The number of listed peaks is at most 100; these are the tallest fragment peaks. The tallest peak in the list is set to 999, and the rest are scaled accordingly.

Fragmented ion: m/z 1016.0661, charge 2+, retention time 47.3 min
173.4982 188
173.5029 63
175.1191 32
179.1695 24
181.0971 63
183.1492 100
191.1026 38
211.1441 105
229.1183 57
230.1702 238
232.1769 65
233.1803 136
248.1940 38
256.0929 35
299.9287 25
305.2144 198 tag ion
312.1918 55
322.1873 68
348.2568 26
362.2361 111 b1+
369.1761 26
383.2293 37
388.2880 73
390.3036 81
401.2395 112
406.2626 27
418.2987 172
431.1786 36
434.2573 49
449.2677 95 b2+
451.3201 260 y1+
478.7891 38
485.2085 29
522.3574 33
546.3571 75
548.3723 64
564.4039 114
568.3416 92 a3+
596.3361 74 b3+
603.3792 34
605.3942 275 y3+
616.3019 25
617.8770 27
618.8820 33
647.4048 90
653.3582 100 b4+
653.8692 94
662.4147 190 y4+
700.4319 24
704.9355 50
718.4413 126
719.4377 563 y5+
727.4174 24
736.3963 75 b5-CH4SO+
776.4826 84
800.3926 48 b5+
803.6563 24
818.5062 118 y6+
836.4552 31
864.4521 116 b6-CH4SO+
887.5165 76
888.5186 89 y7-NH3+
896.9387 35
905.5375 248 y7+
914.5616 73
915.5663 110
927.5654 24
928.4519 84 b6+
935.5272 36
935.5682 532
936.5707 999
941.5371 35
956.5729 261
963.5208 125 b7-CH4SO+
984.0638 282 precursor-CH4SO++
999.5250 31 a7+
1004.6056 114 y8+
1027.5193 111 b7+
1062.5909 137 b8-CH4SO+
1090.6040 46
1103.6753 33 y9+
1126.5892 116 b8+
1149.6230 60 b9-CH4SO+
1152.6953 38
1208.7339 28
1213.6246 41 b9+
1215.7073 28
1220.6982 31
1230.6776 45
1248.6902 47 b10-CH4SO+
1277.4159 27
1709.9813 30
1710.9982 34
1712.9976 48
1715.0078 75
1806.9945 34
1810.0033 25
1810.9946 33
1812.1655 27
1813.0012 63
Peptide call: (tmtpro)-GSFGM(ox)QVVSVGGPGK(tmtpro)
Certainty: 0.98
PTMs: a TMTpro tag on the N-terminus, oxidation on M5 and a TMTpro tag on K15 | Formula: C77[13C]14H149N19[15N]4O26S | Monoisotopic mass: 2030.1116 Da | Cleavages seen: 13 of 14 | Observed mass: 2030.118 Da

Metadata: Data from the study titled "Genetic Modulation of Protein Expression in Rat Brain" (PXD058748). The specimen is from Rattus norvegicus. Conditions of this sample: material: whole brain. The proteins underwent trypsin digestion. Which instrument and fragmentation? Orbitrap Fusion and HCD.